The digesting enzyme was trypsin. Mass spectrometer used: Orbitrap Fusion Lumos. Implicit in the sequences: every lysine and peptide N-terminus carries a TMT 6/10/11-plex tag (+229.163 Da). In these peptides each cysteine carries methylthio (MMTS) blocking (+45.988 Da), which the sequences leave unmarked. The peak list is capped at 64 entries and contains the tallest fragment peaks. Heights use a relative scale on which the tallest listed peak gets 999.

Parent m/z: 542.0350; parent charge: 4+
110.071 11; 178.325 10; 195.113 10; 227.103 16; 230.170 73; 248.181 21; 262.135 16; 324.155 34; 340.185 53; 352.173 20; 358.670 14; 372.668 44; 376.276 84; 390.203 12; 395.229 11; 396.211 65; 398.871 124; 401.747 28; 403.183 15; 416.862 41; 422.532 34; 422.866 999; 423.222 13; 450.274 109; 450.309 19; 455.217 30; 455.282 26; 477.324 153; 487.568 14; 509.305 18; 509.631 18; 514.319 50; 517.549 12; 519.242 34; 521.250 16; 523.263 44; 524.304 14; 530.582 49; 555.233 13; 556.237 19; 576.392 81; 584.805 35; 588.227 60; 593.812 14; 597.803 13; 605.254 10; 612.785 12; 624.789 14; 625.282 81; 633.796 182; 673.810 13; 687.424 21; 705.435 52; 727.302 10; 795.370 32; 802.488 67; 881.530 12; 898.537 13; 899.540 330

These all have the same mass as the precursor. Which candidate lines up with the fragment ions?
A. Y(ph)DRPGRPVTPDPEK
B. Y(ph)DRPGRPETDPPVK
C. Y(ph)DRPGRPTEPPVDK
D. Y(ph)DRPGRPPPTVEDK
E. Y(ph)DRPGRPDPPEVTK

Y(ph)DRPGRPDPPEVTK, candidate E.

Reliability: secure
Interpreted peaks: b8^3+ = 422.866, y6 = 899.540, b8^2+ = 633.796, y2 = 477.324, y6^2+ = 450.274, y1 = 376.276, y3 = 576.392, b8-17^2+ = 625.282, intact tag = 230.170, y5 = 802.488, b2 = 588.227, y4 = 705.435, b11^3+ = 530.582, b3^2+ = 372.668, int. PGRPD = 523.263, b6-17^2+ = 519.242, int. PPE = 324.155, b11^2+ = 795.370, b9^3+ = 455.217, y5^2+ = 401.747, y4-18 = 687.424, b6^3+ = 352.173, int. PE = 227.103, b8-18^2+ = 624.789, b10^3+ = 487.568, int. PPEV = 423.222, b9-17^2+ = 673.810, y6-18 = 881.530, y12^4+ = 395.229, int. PP = 195.113, b3-17 = 727.302